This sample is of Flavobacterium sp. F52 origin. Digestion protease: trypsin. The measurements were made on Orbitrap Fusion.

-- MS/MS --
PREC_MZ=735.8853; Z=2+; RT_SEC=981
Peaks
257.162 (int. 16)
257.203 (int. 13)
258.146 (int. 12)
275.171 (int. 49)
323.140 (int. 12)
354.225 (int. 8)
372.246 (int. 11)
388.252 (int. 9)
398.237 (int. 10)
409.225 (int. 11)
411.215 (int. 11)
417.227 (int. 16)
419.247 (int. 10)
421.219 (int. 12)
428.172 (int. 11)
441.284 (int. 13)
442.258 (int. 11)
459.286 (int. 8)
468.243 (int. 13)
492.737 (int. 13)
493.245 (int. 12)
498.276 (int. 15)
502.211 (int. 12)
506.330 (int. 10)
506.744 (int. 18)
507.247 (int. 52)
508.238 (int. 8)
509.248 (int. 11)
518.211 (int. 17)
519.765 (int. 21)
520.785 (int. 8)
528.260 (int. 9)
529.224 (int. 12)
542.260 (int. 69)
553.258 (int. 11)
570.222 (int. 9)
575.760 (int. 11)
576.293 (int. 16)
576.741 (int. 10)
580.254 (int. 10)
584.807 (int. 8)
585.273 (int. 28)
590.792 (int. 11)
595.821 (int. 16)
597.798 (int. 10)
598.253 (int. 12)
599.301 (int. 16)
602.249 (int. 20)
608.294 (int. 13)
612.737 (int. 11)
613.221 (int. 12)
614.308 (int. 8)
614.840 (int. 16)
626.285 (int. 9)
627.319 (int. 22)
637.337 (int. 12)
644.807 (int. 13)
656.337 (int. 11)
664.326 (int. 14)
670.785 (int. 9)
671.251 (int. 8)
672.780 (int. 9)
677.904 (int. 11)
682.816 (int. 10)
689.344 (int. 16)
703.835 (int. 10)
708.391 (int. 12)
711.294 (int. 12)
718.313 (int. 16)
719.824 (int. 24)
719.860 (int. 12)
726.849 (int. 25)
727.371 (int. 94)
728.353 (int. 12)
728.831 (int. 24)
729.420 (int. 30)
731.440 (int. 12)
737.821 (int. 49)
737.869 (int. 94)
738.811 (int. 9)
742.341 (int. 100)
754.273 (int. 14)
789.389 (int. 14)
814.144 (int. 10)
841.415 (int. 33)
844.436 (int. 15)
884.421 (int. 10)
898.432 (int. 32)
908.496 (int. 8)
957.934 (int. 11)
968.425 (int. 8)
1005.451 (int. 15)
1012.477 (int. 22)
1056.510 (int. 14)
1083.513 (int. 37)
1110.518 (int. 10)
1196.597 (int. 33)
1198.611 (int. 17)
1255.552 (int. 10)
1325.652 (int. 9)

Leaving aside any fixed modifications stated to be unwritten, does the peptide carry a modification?
No, none to report.

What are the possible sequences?
AGNRVEDVGNAIQK
Assignment confidence: 0.99

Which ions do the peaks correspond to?
  275.171 y2
  388.252 y3
  459.286 y4
  729.420 y7
  844.436 y8
  614.840 y11(2+)
  498.276 b5
  627.319 b6
  742.341 b7
  841.415 b8
  898.432 b9
  1012.477 b10
  506.744 b10(2+)
  1083.513 b11
  542.260 b11(2+)
  1196.597 b12
  258.146 y2-17
  441.284 y4-18
  442.258 y4-17
  727.371 parent-17(2+)

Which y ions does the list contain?
y2, y3, y4, y7, y8 and y11.